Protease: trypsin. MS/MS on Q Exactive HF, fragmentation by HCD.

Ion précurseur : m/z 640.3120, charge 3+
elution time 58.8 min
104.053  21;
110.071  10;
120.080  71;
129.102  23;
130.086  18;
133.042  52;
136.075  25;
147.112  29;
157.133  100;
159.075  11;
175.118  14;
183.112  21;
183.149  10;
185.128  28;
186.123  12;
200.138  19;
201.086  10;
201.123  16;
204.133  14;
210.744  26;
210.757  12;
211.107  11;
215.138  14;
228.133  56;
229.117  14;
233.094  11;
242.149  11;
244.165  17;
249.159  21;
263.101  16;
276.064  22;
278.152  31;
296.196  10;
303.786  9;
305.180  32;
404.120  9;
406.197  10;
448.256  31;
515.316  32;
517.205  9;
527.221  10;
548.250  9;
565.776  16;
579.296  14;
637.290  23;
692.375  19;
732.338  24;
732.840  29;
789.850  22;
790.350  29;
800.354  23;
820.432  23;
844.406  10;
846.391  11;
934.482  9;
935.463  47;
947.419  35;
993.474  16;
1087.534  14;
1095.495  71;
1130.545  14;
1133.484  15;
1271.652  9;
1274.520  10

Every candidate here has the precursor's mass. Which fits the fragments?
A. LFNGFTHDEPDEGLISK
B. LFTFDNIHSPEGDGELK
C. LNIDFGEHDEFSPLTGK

Candidate C, LNIDFGEHDEFSPLTGK. Matches among the b and y ions: 3 for A, 2 for B and 10 for C.

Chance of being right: 0.99
Peaks accounted for: 110.071 imm H | 120.080 imm F | 129.102 y1-H2O+ | 130.086 y1-NH3+ | 147.112 y1+ | 186.123 y2-H2O+ | 200.138 a2+ | 201.123 y4-NH3++ | 204.133 y2+ | 211.107 b2-NH3+ | 228.133 b2+ | 249.159 y5-H2O++ | 305.180 y3+ | 515.316 y5+ | 565.776 y10++ | 732.338 y13++ | 732.840 y13++ M+1 | 789.850 y14++ | 790.350 y14++ M+1 | 846.391 y15++ | 1130.545 y10+